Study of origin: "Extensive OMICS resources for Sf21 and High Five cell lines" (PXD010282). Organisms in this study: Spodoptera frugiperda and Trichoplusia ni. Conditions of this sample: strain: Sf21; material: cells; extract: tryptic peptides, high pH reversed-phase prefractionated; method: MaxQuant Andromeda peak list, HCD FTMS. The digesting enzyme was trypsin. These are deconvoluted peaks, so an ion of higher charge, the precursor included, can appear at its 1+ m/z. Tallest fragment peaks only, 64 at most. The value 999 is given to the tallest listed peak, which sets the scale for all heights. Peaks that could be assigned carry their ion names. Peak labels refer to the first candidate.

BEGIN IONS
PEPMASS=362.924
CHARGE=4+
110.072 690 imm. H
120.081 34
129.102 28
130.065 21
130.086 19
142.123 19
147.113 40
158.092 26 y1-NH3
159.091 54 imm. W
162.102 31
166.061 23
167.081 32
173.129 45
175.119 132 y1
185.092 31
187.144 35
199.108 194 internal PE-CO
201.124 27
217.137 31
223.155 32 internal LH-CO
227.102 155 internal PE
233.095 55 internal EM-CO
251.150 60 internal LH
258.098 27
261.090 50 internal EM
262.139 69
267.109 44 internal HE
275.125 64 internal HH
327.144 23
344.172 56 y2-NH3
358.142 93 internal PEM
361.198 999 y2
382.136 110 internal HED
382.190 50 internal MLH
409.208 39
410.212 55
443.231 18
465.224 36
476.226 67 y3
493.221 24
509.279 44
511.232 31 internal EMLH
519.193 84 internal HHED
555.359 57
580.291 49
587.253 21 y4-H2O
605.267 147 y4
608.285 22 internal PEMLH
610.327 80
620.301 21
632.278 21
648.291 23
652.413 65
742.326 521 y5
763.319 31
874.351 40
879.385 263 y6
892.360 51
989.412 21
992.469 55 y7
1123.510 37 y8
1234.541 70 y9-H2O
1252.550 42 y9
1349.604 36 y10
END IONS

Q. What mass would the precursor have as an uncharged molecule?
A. 1447.667 Da = 4 × (m/z − 1.00728).

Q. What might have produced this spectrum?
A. VPEMLHHEDWR
Confidence: firm, 99%

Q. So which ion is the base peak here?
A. m/z 361.198: y2, the last 2 residues (WR), charge 1+.

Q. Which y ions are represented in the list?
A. y1, y2, y3, y4, y5, y6, y7, y8, y9 and y10.